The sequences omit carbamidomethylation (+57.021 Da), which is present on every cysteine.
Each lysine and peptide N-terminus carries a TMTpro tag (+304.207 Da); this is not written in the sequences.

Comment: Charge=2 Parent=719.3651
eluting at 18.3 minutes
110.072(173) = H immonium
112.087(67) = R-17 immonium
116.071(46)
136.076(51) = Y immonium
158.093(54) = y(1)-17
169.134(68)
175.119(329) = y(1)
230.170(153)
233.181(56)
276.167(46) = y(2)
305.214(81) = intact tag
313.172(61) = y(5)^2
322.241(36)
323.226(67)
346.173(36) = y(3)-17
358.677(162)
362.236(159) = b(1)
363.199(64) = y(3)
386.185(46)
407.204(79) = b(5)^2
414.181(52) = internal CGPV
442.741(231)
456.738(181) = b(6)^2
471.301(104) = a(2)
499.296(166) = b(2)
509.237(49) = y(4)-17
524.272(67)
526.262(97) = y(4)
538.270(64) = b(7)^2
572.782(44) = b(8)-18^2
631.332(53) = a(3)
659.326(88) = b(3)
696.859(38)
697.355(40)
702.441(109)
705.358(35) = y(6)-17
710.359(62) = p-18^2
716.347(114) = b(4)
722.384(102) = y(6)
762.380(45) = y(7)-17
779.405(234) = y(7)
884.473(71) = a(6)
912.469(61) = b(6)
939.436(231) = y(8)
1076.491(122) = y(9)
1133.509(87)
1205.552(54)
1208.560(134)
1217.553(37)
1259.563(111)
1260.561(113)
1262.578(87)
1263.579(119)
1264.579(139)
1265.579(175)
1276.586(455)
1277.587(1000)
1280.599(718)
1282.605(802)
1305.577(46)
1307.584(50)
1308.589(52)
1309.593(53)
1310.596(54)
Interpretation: GHCGPVYSTR (confidence 99%)
PTMs: only the fixed ones | Chemical formula: C55[13C]7H97N17[15N]2O18S | Error: +0.1 ppm | Bonds covered: 9 of 9 | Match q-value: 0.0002 | Precursor neutral mass: 1436.716 Da | Residues the ladder does not order: none

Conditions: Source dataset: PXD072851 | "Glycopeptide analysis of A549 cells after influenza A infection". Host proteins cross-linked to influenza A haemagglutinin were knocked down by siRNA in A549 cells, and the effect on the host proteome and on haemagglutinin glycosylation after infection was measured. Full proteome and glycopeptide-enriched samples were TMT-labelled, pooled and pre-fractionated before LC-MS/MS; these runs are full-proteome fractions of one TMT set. Experimental condition: organism: Homo sapiens; influenza A virus; strain: A549; material: cells; fraction: F14. The digesting enzyme was trypsin. Fragmentation type: HCD.